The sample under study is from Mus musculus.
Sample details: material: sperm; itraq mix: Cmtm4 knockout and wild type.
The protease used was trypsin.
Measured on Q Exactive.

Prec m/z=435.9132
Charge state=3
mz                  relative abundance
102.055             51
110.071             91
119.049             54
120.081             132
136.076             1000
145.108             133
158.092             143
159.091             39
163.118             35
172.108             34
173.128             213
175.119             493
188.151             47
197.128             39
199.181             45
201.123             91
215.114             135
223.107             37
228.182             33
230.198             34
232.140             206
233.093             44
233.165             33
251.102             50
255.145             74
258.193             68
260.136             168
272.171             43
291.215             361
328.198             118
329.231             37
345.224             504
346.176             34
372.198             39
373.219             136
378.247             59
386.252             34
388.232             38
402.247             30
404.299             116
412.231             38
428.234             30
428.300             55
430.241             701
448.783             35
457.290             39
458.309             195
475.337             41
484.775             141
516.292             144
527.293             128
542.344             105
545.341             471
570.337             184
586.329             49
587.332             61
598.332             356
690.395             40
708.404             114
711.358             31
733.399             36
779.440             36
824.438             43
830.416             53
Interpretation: [iTRAQ4plex]-DLGPAYSILGR
Match confidence: high
PTMs: an iTRAQ 4-plex tag on the N-terminus; Formula: C56[13C]3H96N15[15N]O17; Mass error: -2.5 ppm; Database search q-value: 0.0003; Measured neutral mass: 1304.718 Da; Stretches of unproven order: none
Fragment annotation: 175.119 -> y1, 232.140 -> y2, 345.224 -> y3, 458.309 -> y4, 545.341 -> y5, 708.404 -> y6, 779.440 -> y7, 260.136 -> b1, 373.219 -> b2, 430.241 -> b3, 527.293 -> b4, 598.332 -> b5, 158.092 -> y1-NH3, 215.114 -> y2-NH3, 328.198 -> y3-NH3, 690.395 -> y6-H2O, 412.231 -> b3-H2O, 830.416 -> b7-H2O, 402.247 -> a3, 570.337 -> a5, 173.128 -> SI-CO internal, 201.123 -> SI internal, 223.107 -> YS-CO internal, 233.093 -> YS-H2O internal, 251.102 -> YS internal, 136.076 -> Imm-Y, 145.108 -> cleaved tag